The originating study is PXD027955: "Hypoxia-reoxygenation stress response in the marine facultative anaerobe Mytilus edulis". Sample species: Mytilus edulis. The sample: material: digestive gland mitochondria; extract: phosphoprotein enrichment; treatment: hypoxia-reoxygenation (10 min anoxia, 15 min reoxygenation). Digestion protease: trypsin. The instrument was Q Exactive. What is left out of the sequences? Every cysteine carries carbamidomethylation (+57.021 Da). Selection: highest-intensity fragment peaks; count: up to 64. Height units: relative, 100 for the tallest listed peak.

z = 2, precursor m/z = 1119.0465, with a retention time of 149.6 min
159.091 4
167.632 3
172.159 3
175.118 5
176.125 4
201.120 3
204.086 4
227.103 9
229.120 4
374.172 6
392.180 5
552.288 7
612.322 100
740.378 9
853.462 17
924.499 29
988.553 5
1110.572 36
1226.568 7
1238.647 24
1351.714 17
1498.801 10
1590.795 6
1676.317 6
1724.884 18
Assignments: 175.118 y1+ +R, 612.322 y5+, 740.378 y6+ +Q, 853.462 y7+ +L, 924.499 y8+ +A, 1110.572 y9+ +W, 1238.647 y10+ +Q, 1351.714 y11+ +L, 1498.801 y12+ +F, 1724.884 y14+ +PE, 227.103 int PE, 374.172 int PEF, 159.091 imm W
Rank 1: FDYSPEFLQWALQPPGWR 99%
Mods: none; Chemical formula: C109H145N25O27; Calculated mass: 2236.0742 Da; Mass error: +1.9 ppm; Intensity explained: 83%; Protein match: Glycylpeptide N-tetradecanoyltransferase (MEDL_43, A0A8S3PP09); Location: 249-266; Taxon: Mytilus edulis; Precursor neutral mass: 2236.078 Da; Stretches of unproven order: F1-S4, P5-E6, P14-W17